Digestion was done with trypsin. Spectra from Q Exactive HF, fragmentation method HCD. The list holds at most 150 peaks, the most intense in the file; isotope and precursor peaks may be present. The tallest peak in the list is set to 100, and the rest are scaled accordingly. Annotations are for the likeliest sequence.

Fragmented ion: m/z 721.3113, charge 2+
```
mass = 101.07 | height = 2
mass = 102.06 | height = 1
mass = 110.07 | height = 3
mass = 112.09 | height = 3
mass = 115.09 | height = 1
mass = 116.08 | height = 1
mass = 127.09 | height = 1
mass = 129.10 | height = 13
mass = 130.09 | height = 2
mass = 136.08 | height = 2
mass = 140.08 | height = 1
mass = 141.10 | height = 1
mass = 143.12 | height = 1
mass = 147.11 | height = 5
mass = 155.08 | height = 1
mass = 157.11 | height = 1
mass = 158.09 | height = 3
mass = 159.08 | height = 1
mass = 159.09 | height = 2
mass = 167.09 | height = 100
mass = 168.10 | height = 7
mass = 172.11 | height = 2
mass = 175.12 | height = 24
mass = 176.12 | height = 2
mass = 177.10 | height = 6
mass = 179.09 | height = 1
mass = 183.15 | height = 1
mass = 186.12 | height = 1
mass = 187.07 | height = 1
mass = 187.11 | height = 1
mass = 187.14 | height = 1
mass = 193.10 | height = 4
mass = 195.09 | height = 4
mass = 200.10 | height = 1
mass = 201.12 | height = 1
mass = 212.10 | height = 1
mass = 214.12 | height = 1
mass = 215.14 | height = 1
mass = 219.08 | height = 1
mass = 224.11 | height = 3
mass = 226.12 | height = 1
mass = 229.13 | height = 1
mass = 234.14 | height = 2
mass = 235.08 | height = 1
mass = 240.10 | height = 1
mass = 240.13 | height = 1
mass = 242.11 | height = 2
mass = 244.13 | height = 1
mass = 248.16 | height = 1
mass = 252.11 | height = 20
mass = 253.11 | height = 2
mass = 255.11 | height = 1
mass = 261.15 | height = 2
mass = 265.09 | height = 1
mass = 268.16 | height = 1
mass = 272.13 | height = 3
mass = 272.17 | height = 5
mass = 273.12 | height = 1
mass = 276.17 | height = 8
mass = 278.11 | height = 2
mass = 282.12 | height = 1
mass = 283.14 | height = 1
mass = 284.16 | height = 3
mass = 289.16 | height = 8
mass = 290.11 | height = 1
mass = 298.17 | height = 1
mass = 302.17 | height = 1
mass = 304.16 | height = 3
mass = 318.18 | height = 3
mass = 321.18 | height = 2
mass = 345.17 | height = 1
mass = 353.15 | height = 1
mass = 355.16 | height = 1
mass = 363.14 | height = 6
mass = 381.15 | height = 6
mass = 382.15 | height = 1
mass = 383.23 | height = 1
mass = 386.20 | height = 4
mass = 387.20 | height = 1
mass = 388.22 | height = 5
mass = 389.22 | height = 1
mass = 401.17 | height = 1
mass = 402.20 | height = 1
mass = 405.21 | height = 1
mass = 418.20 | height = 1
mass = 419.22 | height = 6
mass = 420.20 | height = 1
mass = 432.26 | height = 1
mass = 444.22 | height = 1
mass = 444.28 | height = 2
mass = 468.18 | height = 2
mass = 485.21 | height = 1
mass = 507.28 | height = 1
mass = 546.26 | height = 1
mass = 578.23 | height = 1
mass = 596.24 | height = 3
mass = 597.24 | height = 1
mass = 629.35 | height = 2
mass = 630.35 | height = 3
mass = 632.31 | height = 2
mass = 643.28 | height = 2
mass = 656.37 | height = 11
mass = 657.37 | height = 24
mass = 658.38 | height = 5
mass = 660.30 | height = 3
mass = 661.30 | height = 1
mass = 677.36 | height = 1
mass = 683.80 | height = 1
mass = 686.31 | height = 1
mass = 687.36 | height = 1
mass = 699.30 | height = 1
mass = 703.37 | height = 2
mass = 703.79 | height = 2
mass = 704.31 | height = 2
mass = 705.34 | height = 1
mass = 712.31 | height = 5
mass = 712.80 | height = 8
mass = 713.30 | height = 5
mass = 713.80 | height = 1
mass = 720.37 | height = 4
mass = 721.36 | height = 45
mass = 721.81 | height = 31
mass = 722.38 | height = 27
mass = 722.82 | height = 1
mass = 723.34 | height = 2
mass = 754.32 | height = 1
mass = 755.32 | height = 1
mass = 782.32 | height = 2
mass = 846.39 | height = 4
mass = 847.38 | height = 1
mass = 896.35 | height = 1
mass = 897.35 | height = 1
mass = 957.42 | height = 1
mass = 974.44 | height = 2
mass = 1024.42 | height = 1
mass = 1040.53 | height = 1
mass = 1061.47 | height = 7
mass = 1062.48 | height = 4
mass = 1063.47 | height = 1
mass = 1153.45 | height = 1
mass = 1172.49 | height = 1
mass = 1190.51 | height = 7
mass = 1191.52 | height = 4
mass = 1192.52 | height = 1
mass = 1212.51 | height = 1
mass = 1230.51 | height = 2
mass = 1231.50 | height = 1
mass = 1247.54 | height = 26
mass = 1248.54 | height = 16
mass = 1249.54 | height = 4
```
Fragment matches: 101.07 = immonium Q, 102.06 = immonium E, 110.07 = immonium H, 112.09 = immonium R-NH3, 157.11 = y(1)-H2O, 158.09 = y(1)-NH3, 159.08 = int(GE-CO), 159.09 = immonium W, 167.09 = a(1), 168.10 = a(1)+i, 175.12 = y(1), 176.12 = y(1)+i, 187.07 = int(GE), 224.11 = a(2), 252.11 = b(2), 253.11 = b(2)+i, 272.13 = y(2)-NH3, 289.16 = y(2), 290.11 = b(5)-NH3^2, 353.15 = a(3), 363.14 = b(3)-H2O, 381.15 = b(3), 382.15 = b(3)+i, 401.17 = y(3)-NH3, 418.20 = y(3), 468.18 = b(4), 546.26 = y(4), 578.23 = b(5)-H2O, 596.24 = b(5), 597.24 = b(5)+i, 643.28 = y(5)-NH3, 660.30 = y(5), 661.30 = y(5)+i, 712.31 = parent-H2O^2, 712.80 = parent-NH3^2, 713.30 = parent-NH3^2+i, 713.80 = parent-NH3^2+2i, 782.32 = b(6), 846.39 = y(6), 896.35 = b(7), 897.35 = b(7)+i, 957.42 = y(7)-NH3, 974.44 = y(7), 1024.42 = b(8), 1061.47 = y(8), 1062.48 = y(8)+i, 1153.45 = b(9), 1172.49 = y(9)-H2O, 1190.51 = y(9), 1191.52 = y(9)+i, 1230.51 = y(10)-NH3, 1231.50 = y(10)-NH3+i, 1247.54 = y(10), 1248.54 = y(10)+i, 1249.54 = y(10)+2i
ID: H(cam)GESQWNQENR
Conf.: fair
Runners-up: (cam)-HGESQWNQENR - speculative